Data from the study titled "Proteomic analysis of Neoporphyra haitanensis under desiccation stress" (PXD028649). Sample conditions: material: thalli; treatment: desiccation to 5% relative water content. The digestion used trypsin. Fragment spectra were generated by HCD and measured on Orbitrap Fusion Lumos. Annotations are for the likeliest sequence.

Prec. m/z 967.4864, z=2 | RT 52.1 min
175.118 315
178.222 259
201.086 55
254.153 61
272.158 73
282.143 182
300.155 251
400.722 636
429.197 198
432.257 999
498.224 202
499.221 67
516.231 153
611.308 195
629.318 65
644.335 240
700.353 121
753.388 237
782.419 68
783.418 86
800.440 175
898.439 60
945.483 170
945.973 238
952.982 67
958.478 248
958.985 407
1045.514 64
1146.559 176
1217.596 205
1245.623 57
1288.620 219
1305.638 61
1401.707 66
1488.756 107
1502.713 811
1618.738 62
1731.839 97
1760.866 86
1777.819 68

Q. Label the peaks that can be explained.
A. {"175.118": "y_1+", "432.257": "y_4+", "644.335": "y_6+", "800.440": "y_7+", "1305.638": "y_12+", "753.388": "y_14++", "201.086": "b_2+", "300.155": "b_3+", "429.197": "b_4+", "516.231": "b_5+", "629.318": "b_6+", "700.353": "b_7+", "1502.713": "b_14+", "782.419": "y_7-H2O+", "783.418": "y_7-NH3+", "898.439": "y_8-NH3+", "1045.514": "y_9-NH3+", "1146.559": "y_10-NH3+", "1217.596": "y_11-NH3+", "1288.620": "y_12-NH3+", "1401.707": "y_13-NH3+", "1488.756": "y_14-NH3+", "282.143": "b_3-H2O+", "498.224": "b_5-H2O+", "611.308": "b_6-H2O+", "272.158": "a_3+", "958.478": "parent-H2O++", "958.985": "parent-NH3++"}

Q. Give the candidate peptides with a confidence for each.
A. [+42.0106]-ASVESLAATFDRPDGTVR
Estimated confidence: secure, 99%